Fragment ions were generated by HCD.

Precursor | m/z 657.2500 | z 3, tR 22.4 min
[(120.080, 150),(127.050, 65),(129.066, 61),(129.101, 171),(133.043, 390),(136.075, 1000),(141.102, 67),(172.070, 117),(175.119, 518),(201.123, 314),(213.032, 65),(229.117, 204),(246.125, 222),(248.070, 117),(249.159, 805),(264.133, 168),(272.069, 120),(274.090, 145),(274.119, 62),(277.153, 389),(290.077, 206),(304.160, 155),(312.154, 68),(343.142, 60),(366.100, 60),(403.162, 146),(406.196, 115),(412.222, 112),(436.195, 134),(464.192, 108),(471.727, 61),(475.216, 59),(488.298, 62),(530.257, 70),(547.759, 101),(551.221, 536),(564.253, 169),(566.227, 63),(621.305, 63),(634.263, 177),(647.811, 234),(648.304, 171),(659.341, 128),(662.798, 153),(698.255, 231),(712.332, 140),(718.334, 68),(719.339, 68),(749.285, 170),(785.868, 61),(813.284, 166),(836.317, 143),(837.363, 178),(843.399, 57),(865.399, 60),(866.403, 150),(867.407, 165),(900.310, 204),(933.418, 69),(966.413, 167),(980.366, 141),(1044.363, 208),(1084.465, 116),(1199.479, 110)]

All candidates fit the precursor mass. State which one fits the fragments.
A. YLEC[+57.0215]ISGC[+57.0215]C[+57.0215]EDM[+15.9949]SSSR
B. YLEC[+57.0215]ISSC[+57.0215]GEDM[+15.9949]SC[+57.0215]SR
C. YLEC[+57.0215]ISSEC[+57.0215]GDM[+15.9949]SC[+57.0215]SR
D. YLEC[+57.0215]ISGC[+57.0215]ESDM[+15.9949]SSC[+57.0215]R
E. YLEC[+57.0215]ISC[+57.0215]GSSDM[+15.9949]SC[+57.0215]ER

It is E, YLEC[+57.0215]ISC[+57.0215]GSSDM[+15.9949]SC[+57.0215]ER.

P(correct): 99%
Assignments: imm. C(cam) at 133.04, imm. Y at 136.08, y(1) at 175.12, IS internal at 201.12, C[+57.0215]I-CO internal at 246.13, SC[+57.0215] internal at 248.07, a(2) at 249.16, EC[+57.0215]-H2O internal at 272.07, C[+57.0215]I internal at 274.12, b(2) at 277.15, EC[+57.0215] internal at 290.08, y(2) at 304.16, LEC[+57.0215] internal at 403.16, b(3) at 406.20, y(3) at 464.19, y(4) at 551.22, b(4) at 566.23, y(5)-CH4SO at 634.26, y(5) at 698.26, y(6)-CH4SO at 749.29, y(6) at 813.28, y(7)-CH4SO at 836.32, y(7) at 900.31, y(9)-CH4SO at 980.37, y(9) at 1044.36